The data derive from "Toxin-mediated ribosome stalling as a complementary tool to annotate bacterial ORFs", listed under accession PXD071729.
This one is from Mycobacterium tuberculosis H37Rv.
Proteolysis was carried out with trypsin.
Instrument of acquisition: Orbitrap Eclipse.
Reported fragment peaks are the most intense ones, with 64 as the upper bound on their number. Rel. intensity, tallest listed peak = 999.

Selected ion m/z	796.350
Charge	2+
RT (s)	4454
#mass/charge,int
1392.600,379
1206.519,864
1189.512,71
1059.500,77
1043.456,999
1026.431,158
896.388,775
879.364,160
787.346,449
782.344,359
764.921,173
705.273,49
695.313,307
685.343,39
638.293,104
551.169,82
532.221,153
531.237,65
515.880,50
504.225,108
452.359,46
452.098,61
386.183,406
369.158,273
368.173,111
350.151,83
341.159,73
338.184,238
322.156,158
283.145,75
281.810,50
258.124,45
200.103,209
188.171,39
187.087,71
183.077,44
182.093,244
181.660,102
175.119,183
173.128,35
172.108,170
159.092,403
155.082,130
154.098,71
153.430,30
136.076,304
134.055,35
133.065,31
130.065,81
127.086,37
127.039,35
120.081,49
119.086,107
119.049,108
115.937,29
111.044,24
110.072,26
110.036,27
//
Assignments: 175.119 is y1+; 338.184 is y2+; 638.293 is y5+; 695.313 is y6+; 782.344 is y7+; 896.388 is y8+; 1043.456 is y9+; 1206.519 is y10+; 1392.600 is y11+; 200.103 is b2+; 386.183 is b3+; 1026.431 is y9-NH3+; 182.093 is b2-H2O+; 183.077 is b2-NH3+; 368.173 is b3-H2O+; 369.158 is b3-NH3+; 531.237 is b4-H2O+; 532.221 is b4-NH3+; 172.108 is a2+; 787.346 is parent-H2O++; 258.124 is int(AW); 322.156 is int(WY-CO); 350.151 is int(WY); 120.081 is imm. F; 136.076 is imm. Y; 159.092 is imm. W
Candidate sequences:
#1 QAWYFNSGGNEYR	99%
Formula: C72H94N20O22
Monoisotopic mass: 1590.6852 Da
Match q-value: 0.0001
Residues whose order the peaks leave open: Q1-A2, G9-E11